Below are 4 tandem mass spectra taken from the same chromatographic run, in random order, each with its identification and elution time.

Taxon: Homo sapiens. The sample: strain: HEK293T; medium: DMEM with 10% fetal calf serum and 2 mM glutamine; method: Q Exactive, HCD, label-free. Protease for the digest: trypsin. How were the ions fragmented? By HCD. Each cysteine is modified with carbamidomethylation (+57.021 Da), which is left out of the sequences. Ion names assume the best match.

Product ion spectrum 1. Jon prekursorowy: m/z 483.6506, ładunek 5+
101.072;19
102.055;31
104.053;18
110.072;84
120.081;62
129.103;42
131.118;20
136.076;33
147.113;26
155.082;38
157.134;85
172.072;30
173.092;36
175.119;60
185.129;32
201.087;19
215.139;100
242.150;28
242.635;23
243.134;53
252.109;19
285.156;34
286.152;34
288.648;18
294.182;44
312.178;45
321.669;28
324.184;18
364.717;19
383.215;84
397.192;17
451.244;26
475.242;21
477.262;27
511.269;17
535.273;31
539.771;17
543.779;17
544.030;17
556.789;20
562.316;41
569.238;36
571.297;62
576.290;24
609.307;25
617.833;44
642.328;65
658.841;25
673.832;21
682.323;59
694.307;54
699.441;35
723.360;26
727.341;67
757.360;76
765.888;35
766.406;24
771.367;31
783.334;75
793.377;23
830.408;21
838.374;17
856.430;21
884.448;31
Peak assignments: 175.12 (y1 +R), 312.18 (y2 +H), 383.22 (y3 +A), 242.64 (y4 2+ +T), 571.30 (y5 +S), 286.15 (y5 2+), 642.33 (y6 +A), 321.67 (y6 2+), 757.36 (y7 +D), 856.43 (y8 +V), 535.27 (y10 2+ +NV), 765.89 (y14 2+), 243.13 (b2 +LE), 884.45 (b7), 215.14 (a2), 576.29 (internal PLNHN), 102.06 (imm E), 110.07 (imm H)
Top hit: LELREENPLNHNVVDASTAHR
Est. probability: 99%
Eluted at 34.7 min

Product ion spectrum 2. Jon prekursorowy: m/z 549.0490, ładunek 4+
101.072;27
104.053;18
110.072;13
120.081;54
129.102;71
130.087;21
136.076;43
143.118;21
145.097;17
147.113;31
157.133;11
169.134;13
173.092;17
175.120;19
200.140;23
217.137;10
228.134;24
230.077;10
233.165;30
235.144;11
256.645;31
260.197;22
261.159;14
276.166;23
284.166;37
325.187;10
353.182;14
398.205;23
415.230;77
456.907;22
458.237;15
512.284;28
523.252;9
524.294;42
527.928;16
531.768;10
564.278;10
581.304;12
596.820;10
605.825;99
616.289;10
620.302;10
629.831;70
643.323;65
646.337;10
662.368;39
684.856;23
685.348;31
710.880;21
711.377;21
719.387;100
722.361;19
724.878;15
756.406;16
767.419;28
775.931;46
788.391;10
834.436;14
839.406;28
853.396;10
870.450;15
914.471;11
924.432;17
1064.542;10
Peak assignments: 147.11 (y1 +K), 260.20 (y2 +L), 524.29 (y9 2+), 605.83 (y10 2+ +Y), 662.37 (y11 2+ +L), 719.39 (y12 2+ +N), 775.93 (y13 2+ +I), 415.23 (b4), 512.28 (b5 +P), 256.65 (b5 2+), 643.32 (b6 +M), 756.41 (b7 +I), 870.45 (b8 +N), 129.10 (y1-H2O), 130.09 (y1-NH3), 596.82 (y10-H2O 2+), 710.88 (y12-NH3 2+), 767.42 (y13-NH3 2+), 398.21 (b4-NH3), 200.14 (internal IN-CO), 228.13 (internal IN), 101.07 (imm Q), 104.05 (imm M), 136.08 (imm Y), 711.38 (y12-NH3 2+ 13C)
Top hit: KTGQPMINLYTDRETGKLK
Est. probability: 99%
Eluted at 31.4 min

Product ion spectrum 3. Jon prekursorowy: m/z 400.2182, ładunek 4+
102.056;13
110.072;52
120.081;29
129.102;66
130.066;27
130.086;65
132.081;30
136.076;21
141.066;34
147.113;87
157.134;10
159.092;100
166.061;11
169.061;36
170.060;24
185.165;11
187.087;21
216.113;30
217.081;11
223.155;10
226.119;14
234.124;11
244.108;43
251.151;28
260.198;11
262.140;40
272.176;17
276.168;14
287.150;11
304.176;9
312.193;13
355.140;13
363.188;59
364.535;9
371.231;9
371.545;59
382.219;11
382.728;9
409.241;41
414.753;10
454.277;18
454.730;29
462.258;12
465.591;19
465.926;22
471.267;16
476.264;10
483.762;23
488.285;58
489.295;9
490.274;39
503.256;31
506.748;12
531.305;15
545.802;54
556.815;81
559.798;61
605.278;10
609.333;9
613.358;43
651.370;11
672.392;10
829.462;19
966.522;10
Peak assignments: 147.11 (y1 +K), 262.14 (y2 +D), 363.19 (y3 +T), 462.26 (y4 +V), 672.39 (y6 +PL), 414.75 (y7 2+ +R), 488.29 (y8 2+ +F), 556.82 (y9 2+ +H), 371.55 (y9 3+), 613.36 (y10 2+ +L), 409.24 (y10 3+), 471.27 (y11 3+ +W), 490.27 (y12 3+ +G), 129.10 (y1-H2O), 130.09 (y1-NH3), 169.06 (b2-H2O), 355.14 (b3-H2O), 605.28 (b5-H2O), 454.73 (b7-H2O 2+), 503.26 (b8-H2O 2+), 559.80 (b9-H2O 2+), 609.33 (b10-H2O 2+), 102.06 (a1), 216.11 (internal GW-CO), 217.08 (internal TD), 223.16 (internal LH-CO), 244.11 (internal GW), 251.15 (internal LH), 304.18 (internal FR), 110.07 (imm H), 120.08 (imm F), 159.09 (imm W)
Top hit: EGWLHFRPLVTDK
Est. probability: 99%
Eluted at 41.8 min

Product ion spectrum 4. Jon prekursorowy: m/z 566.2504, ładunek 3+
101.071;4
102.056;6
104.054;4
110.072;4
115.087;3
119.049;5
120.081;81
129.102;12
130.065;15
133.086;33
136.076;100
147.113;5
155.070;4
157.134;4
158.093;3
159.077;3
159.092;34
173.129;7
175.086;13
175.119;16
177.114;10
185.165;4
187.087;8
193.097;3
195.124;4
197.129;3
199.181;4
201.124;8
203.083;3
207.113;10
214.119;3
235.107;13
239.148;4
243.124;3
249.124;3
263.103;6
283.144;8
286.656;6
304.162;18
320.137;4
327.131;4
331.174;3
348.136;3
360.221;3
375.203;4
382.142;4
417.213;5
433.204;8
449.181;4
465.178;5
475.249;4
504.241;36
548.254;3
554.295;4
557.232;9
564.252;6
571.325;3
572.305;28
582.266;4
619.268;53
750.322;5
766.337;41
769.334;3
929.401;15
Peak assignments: 175.12 (y1 +R), 304.16 (y2 +E), 433.20 (y3 +E), 504.24 (y4 +A), 619.27 (y5 +D), 766.34 (y6 +F), 929.40 (y7 +Y), 235.11 (b2 +YA), 382.14 (b3 +M[Oxidation]), 158.09 (y1-NH3), 465.18 (b4-H2O), 564.25 (b5-H2O), 750.32 (b6-H2O), 207.11 (a2), 173.13 (internal TV-CO), 201.12 (internal TV), 263.10 (internal FD), 102.06 (imm E), 104.05 (imm M), 120.08 (imm F), 136.08 (imm Y), 159.09 (imm W)
Top hit: YAM[Oxidation]TVWYFDAEER
Est. probability: 99%
Eluted at 51.4 min